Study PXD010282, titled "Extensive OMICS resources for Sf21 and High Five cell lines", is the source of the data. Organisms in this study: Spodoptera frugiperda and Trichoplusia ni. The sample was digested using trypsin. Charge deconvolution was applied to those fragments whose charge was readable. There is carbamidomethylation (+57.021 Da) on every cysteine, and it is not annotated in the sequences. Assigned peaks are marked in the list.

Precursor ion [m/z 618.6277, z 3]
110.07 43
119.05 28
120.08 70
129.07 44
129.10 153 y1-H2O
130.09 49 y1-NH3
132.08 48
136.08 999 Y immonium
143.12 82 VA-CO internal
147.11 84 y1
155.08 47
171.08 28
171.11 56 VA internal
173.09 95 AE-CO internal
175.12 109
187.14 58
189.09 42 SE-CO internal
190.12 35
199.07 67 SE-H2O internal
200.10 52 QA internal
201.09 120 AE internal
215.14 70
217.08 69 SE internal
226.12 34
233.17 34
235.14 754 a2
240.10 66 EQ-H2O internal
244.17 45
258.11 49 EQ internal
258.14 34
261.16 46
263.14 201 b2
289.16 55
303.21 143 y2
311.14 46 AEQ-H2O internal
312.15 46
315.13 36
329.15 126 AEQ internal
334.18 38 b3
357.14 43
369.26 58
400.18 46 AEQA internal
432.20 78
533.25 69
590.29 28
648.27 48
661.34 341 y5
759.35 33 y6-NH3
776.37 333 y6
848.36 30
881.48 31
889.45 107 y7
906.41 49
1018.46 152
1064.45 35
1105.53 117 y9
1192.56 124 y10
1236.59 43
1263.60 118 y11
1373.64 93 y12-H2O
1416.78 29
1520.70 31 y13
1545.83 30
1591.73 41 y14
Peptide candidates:
* YVAEQASSELN(+0.98)GWDRK, probability 99%
PTMs: deamidation on N11
Formula: C80H120N22O29
Calculated monoisotopic mass: 1852.8592 Da
Mass error: +1.1 ppm
Species: Spodoptera frugiperda
Precursor neutral mass: 1852.861 Da
Stretches of unproven order: Y1-V2, E4-Q5, S8-E9, G12-D14